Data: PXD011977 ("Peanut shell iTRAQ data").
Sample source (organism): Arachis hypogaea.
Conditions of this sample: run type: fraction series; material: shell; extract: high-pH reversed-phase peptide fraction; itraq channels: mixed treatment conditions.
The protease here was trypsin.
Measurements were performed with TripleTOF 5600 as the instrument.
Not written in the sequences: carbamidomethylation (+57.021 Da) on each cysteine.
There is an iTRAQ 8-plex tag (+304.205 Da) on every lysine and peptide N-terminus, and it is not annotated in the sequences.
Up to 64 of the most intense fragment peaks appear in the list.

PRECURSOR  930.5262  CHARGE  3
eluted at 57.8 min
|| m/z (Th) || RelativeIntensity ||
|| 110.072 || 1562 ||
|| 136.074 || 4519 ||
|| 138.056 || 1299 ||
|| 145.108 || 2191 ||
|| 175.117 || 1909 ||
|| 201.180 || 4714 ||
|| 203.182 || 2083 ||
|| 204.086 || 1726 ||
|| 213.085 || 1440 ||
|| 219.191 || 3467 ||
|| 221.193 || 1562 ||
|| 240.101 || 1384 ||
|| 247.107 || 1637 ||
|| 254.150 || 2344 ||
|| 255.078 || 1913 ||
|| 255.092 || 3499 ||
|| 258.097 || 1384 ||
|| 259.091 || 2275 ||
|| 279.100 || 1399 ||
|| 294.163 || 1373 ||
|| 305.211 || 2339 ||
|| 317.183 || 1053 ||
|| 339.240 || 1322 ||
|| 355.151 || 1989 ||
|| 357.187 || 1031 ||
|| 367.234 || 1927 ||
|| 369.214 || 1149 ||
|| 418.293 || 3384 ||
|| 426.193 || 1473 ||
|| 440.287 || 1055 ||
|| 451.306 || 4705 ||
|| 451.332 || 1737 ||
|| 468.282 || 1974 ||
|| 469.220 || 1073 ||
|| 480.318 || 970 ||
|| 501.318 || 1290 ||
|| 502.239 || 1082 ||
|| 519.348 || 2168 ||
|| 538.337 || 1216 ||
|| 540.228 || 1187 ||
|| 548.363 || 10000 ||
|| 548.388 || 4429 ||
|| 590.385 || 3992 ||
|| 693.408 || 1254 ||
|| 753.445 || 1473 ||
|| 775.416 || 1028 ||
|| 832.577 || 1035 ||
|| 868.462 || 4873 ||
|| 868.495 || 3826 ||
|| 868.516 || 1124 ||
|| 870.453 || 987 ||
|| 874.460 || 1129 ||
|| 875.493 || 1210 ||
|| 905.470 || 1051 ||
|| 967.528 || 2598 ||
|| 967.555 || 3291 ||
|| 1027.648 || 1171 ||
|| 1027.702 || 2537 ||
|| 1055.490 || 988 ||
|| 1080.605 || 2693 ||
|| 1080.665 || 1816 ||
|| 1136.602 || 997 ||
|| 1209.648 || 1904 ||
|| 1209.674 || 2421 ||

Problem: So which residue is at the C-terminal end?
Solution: Lysine [K].

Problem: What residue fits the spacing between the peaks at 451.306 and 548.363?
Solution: The gap comes to 97.057. The residue that fits is proline (P), residue mass 97.053.

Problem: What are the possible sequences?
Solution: LTAYDVLEQYDFPVGLLPK
Certainty: confident, 99%

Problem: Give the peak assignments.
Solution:
- 136.074: Imm-Y
- 254.150: internal-PVG
- 305.211: tag ion
- 367.234: internal-PVGL
- 418.293: b1
- 451.306: y1
- 519.348: b2
- 548.363: y2
- 590.385: b3
- 753.445: b4
- 868.462: b5
- 967.528: b6
- 1080.605: b7
- 1209.674: b8

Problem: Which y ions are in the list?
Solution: y1 and y2.

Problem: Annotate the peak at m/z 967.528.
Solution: m/z 967.528: b6, the first 6 residues (LTAYDV), charge 1+.

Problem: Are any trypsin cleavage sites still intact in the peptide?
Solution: No.